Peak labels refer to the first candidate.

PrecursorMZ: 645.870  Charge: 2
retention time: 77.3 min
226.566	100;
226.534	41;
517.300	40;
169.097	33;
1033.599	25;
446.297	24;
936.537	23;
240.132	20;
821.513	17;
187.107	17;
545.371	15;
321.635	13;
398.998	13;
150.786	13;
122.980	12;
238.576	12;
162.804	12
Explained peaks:
y4	446.297
y5 +V	545.371
y7 +YL	821.513
y8 +D	936.537
y9 +P	1033.599
y9^2+	517.300
b2 +VS	187.107
b2-H2O	169.097
b3-H2O	240.132
Peptide call: VSAPDYLVSIVK
Confidence: 0.99
Mods: none
Monoisotopic mass: 1289.7231 Da
Intensity explained: 50%
Source protein: EF-hand domain-containing protein (SAMN02745226_01306, A0A1M7SVZ7)

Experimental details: The analysed material came from Fervidobacterium gondwanense DSM 13020. Experimental condition: strain: DSM 13020; genome: CP126501. enzyme=trypsin. Instrument: Orbitrap Exploris 480.